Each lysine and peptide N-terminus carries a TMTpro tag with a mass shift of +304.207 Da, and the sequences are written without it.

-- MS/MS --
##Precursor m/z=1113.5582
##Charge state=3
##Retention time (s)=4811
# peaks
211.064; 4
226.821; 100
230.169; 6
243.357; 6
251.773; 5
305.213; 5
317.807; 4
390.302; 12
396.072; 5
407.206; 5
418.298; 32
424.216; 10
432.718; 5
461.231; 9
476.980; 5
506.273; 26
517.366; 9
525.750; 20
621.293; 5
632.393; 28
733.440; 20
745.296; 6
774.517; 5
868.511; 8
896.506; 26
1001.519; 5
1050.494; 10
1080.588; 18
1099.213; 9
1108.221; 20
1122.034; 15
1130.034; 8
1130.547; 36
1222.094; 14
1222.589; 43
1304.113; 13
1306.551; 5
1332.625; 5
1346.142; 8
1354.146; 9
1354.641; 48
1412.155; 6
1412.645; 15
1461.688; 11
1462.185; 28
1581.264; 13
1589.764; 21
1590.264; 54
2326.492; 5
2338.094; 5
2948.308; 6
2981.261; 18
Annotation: 305.213 = tag ion, 390.302 = a(1), 407.206 = y(3), 418.298 = b(1), 424.216 = internal PPTQ, 461.231 = y(8)^2, 506.273 = y(4), 517.366 = b(2), 525.750 = y(9)^2, 621.293 = y(5), 632.393 = b(3), 733.440 = b(4), 868.511 = a(5), 896.506 = b(5), 1050.494 = y(9), 1080.588 = b(7), 1130.034 = y(20)^2, 1222.094 = y(22)^2, 1306.551 = y(12)-NH3, 1354.146 = y(24)^2
Putative peptide: LVDTYPSPPTQVNWLGTDESGRDVMTR
How sure: fairly high, 90%
Next best: n/a
PTMs: only the fixed ones
Calculated monoisotopic mass: 3337.6573 Da
Precursor error: -1.4 ppm
Bond coverage: 11 of 26
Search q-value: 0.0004
Organism: Bdellovibrio bacteriovorus
Order not fixed by the main ion series: P6-S7, P8-D18, S20-R22, M25-R27

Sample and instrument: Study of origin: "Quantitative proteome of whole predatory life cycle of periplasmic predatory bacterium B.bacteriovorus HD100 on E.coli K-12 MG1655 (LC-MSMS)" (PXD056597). Organism(s): Bdellovibrio bacteriovorus HD100. The sample: strain: HD100 and K-12 MG1655; material: cell pellet; genotype: wild type; medium: Ca/HEPES buffer. The proteins were cleaved with trypsin. The mass spectrometer used for acquisition was Orbitrap Fusion Lumos.